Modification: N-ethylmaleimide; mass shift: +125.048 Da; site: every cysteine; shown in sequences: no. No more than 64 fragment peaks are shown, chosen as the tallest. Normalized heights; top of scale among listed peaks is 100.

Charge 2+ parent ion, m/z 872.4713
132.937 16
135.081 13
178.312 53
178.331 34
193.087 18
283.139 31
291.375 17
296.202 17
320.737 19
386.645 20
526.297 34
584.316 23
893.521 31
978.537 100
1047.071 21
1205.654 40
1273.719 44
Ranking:
1) STPANPVVPVANAPPGAGK (prob. 60%)
Precursor neutral mass: 1742.928 Da
Labelled peaks: int PAN = 283.139, y6+ = 526.297, y11+ = 978.537, y14+ = 1273.719

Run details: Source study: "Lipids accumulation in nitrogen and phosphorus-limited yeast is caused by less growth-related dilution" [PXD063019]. The study's record names Yarrowia lipolytica and Rhodotorula toruloides. The sample: strain: IFO0880; material: cells; method: label-free data-dependent acquisition, Orbitrap Fusion Lumos. Proteolysis was carried out with trypsin. Precursor fragmentation: HCD.